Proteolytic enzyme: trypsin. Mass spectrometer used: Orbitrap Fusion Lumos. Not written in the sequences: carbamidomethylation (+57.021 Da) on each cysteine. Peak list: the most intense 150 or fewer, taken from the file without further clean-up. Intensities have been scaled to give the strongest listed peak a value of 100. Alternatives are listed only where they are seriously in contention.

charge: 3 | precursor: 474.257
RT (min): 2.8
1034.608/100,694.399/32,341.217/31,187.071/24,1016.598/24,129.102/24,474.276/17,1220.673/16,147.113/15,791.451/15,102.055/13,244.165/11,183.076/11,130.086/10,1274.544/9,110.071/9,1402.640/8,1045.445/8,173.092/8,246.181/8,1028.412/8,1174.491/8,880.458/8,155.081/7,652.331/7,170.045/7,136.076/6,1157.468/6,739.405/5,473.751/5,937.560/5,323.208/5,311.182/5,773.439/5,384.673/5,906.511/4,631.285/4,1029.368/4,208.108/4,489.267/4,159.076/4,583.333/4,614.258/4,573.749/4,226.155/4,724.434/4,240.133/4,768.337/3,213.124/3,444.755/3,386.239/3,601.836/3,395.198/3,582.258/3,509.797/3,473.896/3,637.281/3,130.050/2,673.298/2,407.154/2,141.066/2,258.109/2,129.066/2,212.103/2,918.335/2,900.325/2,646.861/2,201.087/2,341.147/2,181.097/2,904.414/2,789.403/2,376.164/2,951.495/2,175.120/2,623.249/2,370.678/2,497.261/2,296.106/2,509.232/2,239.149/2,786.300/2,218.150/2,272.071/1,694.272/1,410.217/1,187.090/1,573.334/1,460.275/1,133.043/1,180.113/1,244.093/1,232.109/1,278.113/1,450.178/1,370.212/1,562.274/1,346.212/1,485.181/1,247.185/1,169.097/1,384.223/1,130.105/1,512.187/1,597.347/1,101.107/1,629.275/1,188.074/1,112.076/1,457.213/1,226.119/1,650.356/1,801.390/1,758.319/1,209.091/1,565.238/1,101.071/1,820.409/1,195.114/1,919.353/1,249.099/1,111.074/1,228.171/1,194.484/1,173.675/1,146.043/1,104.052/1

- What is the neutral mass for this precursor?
  Applying (m/z − 1.00728) × 3 yields 1419.749 Da.

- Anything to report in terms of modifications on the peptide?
  Negative.

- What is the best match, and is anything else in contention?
  EAGEPGRPGTKPPK (very high)

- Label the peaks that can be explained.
  101.071  internal AG-CO
101.107  immonium K
102.055  a1
129.066  internal AG
129.102  y1-H2O
130.086  y1-NH3
130.105  y1-H2O isotope
141.066  internal GT-H2O
147.113  y1
155.081  internal PG
159.076  internal GT
173.092  a2
183.076  b2-H2O
187.071  internal GE
188.074  internal GE isotope
195.114  internal PP
201.087  b2
226.155  y2-H2O
244.165  y2
258.109  b3
311.182  internal PGR
323.208  y3-H2O
341.147  internal GEPG
341.217  y3
384.223  internal PGTK
460.275  y9-H2O++
601.836  y12-H2O++
724.434  y7
937.560  y9
1016.598  y10-H2O
1034.608  y10
1220.673  y12
Further peaks fit a co-eluting peptide: KQCVDHYNEVK, charge 3, m/z 473.90; its peaks: y2 246.181, y4 489.267, b5 631.285, y5 652.331, y7 904.414, b8 1045.445, b9 1174.491